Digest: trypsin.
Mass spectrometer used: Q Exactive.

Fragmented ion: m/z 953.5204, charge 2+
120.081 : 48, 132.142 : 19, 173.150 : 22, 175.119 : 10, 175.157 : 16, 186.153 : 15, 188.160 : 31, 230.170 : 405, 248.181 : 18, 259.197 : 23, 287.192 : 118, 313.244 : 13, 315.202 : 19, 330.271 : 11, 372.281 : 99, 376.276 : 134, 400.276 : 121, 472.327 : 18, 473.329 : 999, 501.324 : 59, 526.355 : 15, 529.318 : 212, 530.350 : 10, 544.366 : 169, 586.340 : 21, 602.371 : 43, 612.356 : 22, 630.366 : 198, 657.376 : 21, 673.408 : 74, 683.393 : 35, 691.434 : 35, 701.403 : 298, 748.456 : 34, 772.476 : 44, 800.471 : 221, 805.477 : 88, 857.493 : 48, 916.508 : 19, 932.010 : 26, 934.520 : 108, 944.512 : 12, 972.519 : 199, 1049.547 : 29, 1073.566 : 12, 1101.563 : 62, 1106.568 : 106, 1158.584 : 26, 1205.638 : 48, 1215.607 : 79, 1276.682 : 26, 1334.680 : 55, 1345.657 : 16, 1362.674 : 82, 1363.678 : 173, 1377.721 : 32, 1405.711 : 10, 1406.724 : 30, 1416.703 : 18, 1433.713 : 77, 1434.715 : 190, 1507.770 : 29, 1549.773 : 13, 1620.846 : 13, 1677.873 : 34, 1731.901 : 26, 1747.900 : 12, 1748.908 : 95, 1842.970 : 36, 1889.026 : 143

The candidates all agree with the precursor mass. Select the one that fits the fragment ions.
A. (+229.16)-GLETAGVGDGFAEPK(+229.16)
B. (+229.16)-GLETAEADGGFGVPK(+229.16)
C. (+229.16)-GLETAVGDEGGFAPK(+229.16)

C, that is, (+229.16)-GLETAVGDEGGFAPK(+229.16). Match counts for b and y ions: 15 for A, 11 for B and 25 for C.

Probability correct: 99%
Peak identities: 120.081 [immonium F] | 230.170 [whole tag] | 259.197 [a1] | 287.192 [b1] | 372.281 [a2] | 376.276 [y1] | 400.276 [b2] | 473.329 [y2] | 501.324 [a3] | 526.355 [y3-18] | 529.318 [b3] | 544.366 [y3] | 602.371 [a4] | 612.356 [b4-18] | 630.366 [b4] | 673.408 [a5] | 683.393 [b5-18] | 691.434 [y4] | 701.403 [b5] | 748.456 [y5] | 772.476 [a6] | 800.471 [b6] | 805.477 [y6] | 857.493 [b7] | 916.508 [y7-18] | 934.520 [y7] | 944.512 [precursor-18^2+] | 972.519 [b8] | 1049.547 [y8] | 1073.566 [a9] | 1101.563 [b9] | 1106.568 [y9] | 1158.584 [b10] | 1205.638 [y10] | 1215.607 [b11] | 1276.682 [y11] | 1334.680 [a12] | 1362.674 [b12] | 1377.721 [y12] | 1405.711 [a13] | 1433.713 [b13]